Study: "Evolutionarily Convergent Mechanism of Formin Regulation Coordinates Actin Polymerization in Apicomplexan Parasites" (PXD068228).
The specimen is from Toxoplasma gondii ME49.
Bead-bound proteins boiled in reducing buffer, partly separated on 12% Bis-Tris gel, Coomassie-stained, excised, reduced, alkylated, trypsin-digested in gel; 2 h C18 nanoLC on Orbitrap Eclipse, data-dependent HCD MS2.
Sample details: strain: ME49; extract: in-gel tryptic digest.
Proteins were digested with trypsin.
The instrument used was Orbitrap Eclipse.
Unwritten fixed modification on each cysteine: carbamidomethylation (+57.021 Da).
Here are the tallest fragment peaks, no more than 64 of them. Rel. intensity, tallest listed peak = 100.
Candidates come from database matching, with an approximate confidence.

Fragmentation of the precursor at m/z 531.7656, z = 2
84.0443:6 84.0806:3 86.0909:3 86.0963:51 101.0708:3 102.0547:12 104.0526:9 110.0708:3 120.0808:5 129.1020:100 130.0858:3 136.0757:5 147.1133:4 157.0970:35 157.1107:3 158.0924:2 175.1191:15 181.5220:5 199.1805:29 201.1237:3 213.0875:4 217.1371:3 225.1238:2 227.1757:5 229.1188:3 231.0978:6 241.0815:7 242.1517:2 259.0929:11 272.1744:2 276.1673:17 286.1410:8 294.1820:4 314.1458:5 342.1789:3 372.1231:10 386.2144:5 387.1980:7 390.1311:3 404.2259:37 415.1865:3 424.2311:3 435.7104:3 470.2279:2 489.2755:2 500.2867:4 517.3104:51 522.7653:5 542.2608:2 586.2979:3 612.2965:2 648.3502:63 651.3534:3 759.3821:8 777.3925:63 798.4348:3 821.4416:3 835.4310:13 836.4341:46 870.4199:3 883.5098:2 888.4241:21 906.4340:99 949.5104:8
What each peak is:
y1 +R: 175.1191
y2 +T: 276.1673
y3 +Q: 404.2259
y4 +L: 517.3104
y5 +M: 648.3502
y6 +E: 777.3925
y7 +E: 906.4340
b2 +GV: 157.0970
b3 +E: 286.1410
b4 +E: 415.1865
y1-NH3: 158.0924
y3-H2O: 386.2144
y3-NH3: 387.1980
y4-NH3: 500.2867
y6-H2O: 759.3821
a2: 129.1020
prec-H2O²⁺: 522.7653
internal-VE-CO: 201.1237
internal-VE: 229.1188
internal-EE-CO: 231.0978
internal-EE-H2O: 241.0815
internal-LQ: 242.1517
internal-EE: 259.0929
internal-EEM-H2O: 372.1231
internal-EEM: 390.1311
imm(E-H2O): 84.0443
imm(L/I): 86.0963
imm(Q): 101.0708
imm(E): 102.0547
imm(M): 104.0526
Proposed peptide: GVEEMLQTR
How sure: 0.99
Molecular formula: C43H75N13O16S; Mass error: -0.8 ppm; Matched intensity: 75%; Cleavages seen: 7 of 8; Protein: Apicoplast-associated thioredoxin family protein Atrx1 (TGME49_312110, S8EUK3); Neutral mass: 1061.517 Da